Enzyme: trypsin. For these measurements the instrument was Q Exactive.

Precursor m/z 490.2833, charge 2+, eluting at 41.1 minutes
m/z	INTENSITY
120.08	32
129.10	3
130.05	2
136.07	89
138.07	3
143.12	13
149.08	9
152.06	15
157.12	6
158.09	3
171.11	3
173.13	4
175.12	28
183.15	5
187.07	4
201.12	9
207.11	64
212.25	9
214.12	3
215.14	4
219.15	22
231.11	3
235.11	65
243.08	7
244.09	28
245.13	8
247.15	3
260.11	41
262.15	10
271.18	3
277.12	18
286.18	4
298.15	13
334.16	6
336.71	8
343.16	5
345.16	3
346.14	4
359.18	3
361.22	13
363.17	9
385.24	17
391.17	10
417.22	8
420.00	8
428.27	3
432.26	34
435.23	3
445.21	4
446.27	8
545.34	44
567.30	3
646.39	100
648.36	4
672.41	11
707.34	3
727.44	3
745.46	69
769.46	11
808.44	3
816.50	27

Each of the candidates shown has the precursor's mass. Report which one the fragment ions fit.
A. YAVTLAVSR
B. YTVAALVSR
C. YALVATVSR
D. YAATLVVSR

Pick A, YAVTLAVSR. Matched b and y ions by option: 10 for A, 6 for B, 6 for C and 6 for D.

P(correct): 0.99
Annotated peaks:
y6 646.39
Y immonium 136.07
y7 745.46
b2 235.11
a2 207.11
y5 545.34
y4 432.26
y1 175.12
y8 816.50
int(AV-CO) 143.12
y3 361.22
y2 262.15
int(VT) 201.12
y2-NH3 245.13
b4-H2O 417.22
int(TLA) 286.18
int(TL) 215.14
int(VT-CO) 173.13
int(AV) 171.11
y1-NH3 158.09
b4 435.23
y7-H2O 727.44